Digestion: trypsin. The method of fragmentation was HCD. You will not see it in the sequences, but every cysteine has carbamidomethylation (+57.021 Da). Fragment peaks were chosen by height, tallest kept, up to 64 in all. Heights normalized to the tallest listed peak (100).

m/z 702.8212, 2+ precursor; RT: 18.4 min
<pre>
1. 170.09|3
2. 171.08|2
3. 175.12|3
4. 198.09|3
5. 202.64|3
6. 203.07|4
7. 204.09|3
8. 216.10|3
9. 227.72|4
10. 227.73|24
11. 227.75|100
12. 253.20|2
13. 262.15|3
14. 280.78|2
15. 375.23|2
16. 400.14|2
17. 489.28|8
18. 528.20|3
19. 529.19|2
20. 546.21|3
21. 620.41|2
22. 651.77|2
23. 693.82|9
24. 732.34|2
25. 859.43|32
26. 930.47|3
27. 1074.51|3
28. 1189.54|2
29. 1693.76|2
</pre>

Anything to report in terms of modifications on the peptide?
No reportable modification.

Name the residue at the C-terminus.
The residue is arginine (R).

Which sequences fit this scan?
QSDSQPASDNLSR
Confidence in the match: 99%

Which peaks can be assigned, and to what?
175.12 (y1), 198.09 (b2-H2O), 216.10 (b2), 262.15 (y2), 375.23 (y3), 400.14 (b4-H2O), 489.28 (y4), 528.20 (b5-H2O), 529.19 (b5-NH3), 546.21 (b5), 693.82 (prec-H2O 2+), 859.43 (y8), 1074.51 (y10), 1189.54 (y11)

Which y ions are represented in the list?
y1, y2, y3, y4, y8, y10 and y11.

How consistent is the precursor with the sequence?
The m/z calculates to 702.8211, so the error is +0.1 ppm.

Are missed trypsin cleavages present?
Missed cleavages: none.

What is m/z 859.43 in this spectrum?
The ion y8 gives the peak at m/z 859.43; it corresponds to the last 8 residues (PASDNLSR), charge 1+.